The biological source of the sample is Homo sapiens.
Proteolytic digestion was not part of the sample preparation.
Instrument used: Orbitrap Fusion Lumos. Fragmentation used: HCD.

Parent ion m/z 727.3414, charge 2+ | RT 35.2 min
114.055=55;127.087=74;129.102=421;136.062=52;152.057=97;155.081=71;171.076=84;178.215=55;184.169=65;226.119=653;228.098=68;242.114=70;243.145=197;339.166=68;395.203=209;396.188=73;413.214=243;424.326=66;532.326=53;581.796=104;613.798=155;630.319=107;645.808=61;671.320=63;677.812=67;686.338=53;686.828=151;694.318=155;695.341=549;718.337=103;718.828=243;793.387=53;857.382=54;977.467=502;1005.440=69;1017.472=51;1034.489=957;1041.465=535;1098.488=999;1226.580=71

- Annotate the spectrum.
  b1 114.055
b2 228.098
int(GPS) 242.114
b3-NH3 339.166
b4-H2O 395.203
b4-NH3 396.188
b4 413.214
y11-CH4SO²⁺ 581.796
y11²⁺ 613.798
y6-CH4SO 630.319
y6 694.318
precursor-CH4SO²⁺ 695.341
precursor-H2O²⁺ 718.337
precursor-NH3²⁺ 718.828
y7-CH4SO 793.387
y7 857.382
y9-CH4SO 977.467
y10-CH4SO 1034.489
y9 1041.465
y10 1098.488
y11 1226.580

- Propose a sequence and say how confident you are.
  (+42.01)-ANKGPSYGM(+15.99)SREV (99%)

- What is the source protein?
  Transgelin (TAGLN, Q01995), residues 2 to 14.

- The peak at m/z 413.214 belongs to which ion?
  That peak, m/z 413.214, is b4: the first 4 residues (ANKG), charge 1+.

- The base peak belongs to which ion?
  The annotation at m/z 1098.488 is y10, which stands for the last 10 residues (GPSYGMSREV), charge 1+.

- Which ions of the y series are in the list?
  y6, y7, y9, y10 and y11.